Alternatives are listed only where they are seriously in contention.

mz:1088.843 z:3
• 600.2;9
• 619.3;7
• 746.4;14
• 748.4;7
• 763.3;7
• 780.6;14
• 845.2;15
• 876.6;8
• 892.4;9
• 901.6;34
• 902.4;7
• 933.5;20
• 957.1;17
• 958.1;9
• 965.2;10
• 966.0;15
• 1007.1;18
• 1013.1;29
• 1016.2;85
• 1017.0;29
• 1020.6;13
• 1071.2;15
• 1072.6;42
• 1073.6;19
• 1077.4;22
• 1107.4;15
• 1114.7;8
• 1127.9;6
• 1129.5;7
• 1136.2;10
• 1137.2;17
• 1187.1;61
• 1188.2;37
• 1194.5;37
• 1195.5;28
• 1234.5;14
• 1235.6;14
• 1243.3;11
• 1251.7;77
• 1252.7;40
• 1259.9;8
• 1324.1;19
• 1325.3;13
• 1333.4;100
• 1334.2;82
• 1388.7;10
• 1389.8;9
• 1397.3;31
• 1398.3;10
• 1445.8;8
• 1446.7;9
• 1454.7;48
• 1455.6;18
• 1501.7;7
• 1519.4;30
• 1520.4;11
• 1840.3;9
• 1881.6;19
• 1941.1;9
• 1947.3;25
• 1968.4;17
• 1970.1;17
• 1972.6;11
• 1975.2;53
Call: DIENQYETQITQIEHEVSSSGQEVQSSAK
Estimated confidence: firm
Could also be: none found
Mods: none
Share of listed intensity explained: 51%
Bonds covered: 18 of 28
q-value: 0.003
Source protein: Keratin, type I cytoskeletal 9 (KRT9, P35527)
Protein positions: 340-368
Species: Homo sapiens
Measured neutral mass: 3263.507 Da
Matched peaks: y6 619.3, y7 748.4, y8 876.6, y9 933.5, y10 1020.6, y11 1107.4, y12 1194.5, y15²⁺ 780.6, y16²⁺ 845.2, y17²⁺ 901.6, y19²⁺ 1016.2, y20²⁺ 1072.6, y22²⁺ 1187.1, y23²⁺ 1251.7, y24²⁺ 1333.4, y25²⁺ 1397.3, y26²⁺ 1454.7, y27³⁺ 1013.1, b5 600.2, b6 763.3, b7 892.4, b10 1234.5, b6-NH3 746.4, b12-NH3 1446.7, y12 isotope 1195.5

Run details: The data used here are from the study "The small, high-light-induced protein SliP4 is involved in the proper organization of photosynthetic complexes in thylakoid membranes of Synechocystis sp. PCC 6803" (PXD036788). The sample was obtained from Synechocystis sp. PCC 6803. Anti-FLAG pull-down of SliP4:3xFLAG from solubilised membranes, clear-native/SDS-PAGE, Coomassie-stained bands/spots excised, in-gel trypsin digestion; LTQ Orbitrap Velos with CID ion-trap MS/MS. Protease used: trypsin. MS instrument: LTQ Orbitrap Velos. Fragment tolerance: 0.5 m/z.